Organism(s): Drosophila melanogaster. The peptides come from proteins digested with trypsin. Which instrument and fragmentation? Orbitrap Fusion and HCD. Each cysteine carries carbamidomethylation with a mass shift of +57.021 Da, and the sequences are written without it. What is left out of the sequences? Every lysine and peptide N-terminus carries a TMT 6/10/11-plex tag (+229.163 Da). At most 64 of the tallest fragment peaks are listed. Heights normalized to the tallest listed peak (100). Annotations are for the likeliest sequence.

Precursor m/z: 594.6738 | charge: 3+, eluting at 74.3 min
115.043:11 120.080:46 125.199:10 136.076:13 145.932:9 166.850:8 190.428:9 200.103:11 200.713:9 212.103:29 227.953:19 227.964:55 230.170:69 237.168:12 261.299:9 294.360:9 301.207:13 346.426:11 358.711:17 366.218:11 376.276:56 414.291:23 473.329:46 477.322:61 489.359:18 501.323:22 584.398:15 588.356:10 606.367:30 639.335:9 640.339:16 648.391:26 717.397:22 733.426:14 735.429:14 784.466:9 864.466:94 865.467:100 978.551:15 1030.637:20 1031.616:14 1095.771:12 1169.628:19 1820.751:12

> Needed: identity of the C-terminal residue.
It is lysine (K).

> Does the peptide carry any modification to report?
No.

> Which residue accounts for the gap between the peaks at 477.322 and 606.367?
The gap comes to 129.045. The residue that fits is glutamate (E), residue mass 129.043.

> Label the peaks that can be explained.
376.276 is y1 | 477.322 is y2 | 606.367 is y3 | 301.207 is b1 | 414.291 is b2 | 501.323 is b3 | 648.391 is b4 | 864.466 is b6 | 588.356 is y3-H2O | 717.397 is y4-NH3 | 358.711 is y4-H2O²⁺ | 473.329 is a3 | 200.103 is AQ internal | 120.080 is imm F | 230.170 is cleaved tag | 865.467 is b6 isotope

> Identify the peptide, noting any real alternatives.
{"AISFTDIAQETK": "confident, 99%"}

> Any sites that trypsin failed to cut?
None present.

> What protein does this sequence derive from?
26S proteasome non-ATPase regulatory subunit 13 (Rpn9, Q7KMP8), residues 295 to 306.

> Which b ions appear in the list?
b1, b2, b3, b4 and b6.

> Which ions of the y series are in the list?
y1, y2 and y3.